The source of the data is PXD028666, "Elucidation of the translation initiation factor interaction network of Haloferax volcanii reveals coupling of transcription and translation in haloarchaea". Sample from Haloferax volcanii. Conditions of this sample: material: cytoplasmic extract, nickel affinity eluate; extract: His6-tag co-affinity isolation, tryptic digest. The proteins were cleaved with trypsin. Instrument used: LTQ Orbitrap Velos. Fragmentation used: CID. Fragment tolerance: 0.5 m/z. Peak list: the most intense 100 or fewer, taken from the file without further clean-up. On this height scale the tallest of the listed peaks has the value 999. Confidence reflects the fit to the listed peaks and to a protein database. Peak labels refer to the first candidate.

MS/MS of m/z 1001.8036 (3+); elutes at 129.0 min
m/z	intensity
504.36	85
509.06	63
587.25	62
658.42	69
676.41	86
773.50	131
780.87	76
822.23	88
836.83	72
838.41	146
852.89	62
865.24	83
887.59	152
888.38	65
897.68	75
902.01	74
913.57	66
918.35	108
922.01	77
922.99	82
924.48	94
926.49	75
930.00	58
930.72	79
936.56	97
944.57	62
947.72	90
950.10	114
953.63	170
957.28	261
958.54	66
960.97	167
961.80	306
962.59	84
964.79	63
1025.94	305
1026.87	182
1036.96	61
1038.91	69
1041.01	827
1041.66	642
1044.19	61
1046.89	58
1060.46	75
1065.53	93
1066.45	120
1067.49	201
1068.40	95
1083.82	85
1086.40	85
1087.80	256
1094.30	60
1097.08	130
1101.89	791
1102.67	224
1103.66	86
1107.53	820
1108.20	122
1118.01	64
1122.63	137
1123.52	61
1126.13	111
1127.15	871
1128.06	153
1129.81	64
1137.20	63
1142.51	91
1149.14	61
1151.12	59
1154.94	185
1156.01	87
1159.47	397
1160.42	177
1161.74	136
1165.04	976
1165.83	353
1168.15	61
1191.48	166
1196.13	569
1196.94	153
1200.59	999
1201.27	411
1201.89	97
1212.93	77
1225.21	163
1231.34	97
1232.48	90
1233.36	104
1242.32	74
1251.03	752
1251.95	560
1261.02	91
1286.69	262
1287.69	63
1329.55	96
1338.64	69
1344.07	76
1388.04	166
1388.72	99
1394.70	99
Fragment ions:
- 504.36: y4
- 587.25: b6-H2O
- 676.41: b7
- 838.41: y15^2
- 887.59: y16^2
- 922.01: b17^2
- 960.97: y17^2
- 1025.94: y18^2
- 1107.53: y19^2
- 1161.74: y10
- 1165.04: y20^2
- 1251.03: y22^2 or b23^2
- 1329.55: b12
Proposed peptide: TDTDATADYEFVDDAIVDVVESKELSR
P(correct): 99%
Mods: none
Calculated mass: 3002.3880 Da
Explained intensity: 21%
Protein: DNA-directed RNA polymerase subunit Rpo1C (rpoA2, A0A558GCB9)
Position in protein: 2-28
Measured neutral mass: 3002.389 Da
Order not fixed by the main ion series: T1-A7, D13-V17, D18-K23, E24-R27